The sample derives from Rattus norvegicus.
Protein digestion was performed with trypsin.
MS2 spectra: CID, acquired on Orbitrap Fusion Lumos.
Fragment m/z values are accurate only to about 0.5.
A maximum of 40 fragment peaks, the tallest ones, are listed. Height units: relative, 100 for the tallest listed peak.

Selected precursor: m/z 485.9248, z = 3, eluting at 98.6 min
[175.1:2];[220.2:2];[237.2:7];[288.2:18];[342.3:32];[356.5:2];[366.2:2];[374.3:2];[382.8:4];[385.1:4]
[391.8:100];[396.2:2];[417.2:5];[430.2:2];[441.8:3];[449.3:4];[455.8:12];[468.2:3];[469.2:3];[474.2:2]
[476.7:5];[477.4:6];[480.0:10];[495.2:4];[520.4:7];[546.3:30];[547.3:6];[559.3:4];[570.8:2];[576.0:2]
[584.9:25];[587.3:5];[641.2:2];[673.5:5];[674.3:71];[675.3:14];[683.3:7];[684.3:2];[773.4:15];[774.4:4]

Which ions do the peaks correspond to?
391.8 [y(6) 2+]; 674.3 [b(4)]; 342.3 [y(5) 2+]; 546.3 [y(4)]; 584.9 [b(8) 2+]; 288.2 [y(2)]; 773.4 [b(5)]; 675.3 [b(4) iso1]; 455.8 [b(6) 2+]; 480.0 [precursor-H2O 3+]; 683.3 [y(5)]; 520.4 [b(7) 2+]; 547.3 [y(4) iso1]; 417.2 [y(3)]; 449.3 [y(7) 2+]; 774.4 [b(5) iso1]; 382.8 [y(6)-H2O 2+]; 559.3 [b(3)]; 684.3 [y(5) iso1]; 430.2 [b(2)]

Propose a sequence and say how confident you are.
{"(tmt)-SIEDVHEEIR": "99%"}